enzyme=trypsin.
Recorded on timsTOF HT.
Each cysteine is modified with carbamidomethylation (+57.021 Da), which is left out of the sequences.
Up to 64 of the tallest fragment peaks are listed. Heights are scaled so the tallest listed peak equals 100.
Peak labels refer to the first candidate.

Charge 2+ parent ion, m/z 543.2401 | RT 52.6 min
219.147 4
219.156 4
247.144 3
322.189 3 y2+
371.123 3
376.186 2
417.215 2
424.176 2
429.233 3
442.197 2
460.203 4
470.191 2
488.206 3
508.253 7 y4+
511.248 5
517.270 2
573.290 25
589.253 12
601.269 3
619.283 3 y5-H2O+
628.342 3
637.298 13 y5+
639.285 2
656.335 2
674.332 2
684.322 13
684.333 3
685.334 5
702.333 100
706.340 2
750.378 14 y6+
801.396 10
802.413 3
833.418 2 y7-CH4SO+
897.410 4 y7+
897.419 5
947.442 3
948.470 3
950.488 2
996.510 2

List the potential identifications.
GMM[Oxidation]LEGEFR
How sure: 0.98

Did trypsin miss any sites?
No missed cleavages.

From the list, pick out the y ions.
y2, y4, y5, y6 and y7.

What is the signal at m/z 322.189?
m/z 322.189 is labelled y2+, which refers to the last 2 residues (FR), charge 1+.

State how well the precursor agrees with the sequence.
Calculation gives m/z 543.2414, hence an error of -2.3 ppm.